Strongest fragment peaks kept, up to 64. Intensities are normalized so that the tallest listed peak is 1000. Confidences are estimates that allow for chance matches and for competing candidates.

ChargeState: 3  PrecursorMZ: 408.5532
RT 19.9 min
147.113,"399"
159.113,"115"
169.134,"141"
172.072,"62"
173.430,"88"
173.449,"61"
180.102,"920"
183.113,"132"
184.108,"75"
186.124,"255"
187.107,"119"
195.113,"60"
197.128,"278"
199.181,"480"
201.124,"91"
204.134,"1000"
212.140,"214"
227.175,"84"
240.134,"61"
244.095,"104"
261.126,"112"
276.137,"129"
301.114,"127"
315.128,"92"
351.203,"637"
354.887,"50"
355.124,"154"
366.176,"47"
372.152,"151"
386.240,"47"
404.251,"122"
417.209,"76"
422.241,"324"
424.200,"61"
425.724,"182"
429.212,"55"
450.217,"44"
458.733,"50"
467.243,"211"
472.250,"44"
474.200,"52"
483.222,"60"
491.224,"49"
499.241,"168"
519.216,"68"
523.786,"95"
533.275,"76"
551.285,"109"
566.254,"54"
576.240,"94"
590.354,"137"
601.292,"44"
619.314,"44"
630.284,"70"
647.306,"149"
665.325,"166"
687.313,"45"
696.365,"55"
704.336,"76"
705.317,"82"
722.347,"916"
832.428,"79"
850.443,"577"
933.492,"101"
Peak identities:
147.11	y1
204.13	y2
351.20	y3
422.24	y4
551.29	y5
665.33	y6
722.35	y7
850.44	y8
425.72	y8^2+
499.24	y9^2+
227.18	b2
186.12	y2-H2O
187.11	y2-NH3
533.28	y5-H2O
704.34	y7-H2O
705.32	y7-NH3
832.43	y8-H2O
417.21	y8-NH3^2+
467.24	y9-CH4SO^2+
199.18	a2
172.07	int. GN
261.13	int. LM(ox)
276.14	int. M(ox)K
301.11	int. GNE
315.13	int. NEA
372.15	int. GNEA
429.21	int. KGNE
Best match: ILM(ox)KGNEAFGK - 0.99
Modified residues: oxidation on M3
Calculated mass: 1222.6380 Da
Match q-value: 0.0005
Source protein: Ferredoxin/flavodoxin oxidoreductase,alpha subunit (CD630_01160, Q18CK8)
Residues: 4-14
Protein's organism: Clostridioides difficile
Measured neutral mass: 1222.638 Da

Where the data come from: organism=Clostridioides difficile 630. Conditions of this sample: strain: 630; material: cell lysate; extract: RNA-bait pull-down eluate (streptavidin beads). Digested with trypsin. Fragmentation was carried out by HCD, with Orbitrap Fusion as the instrument.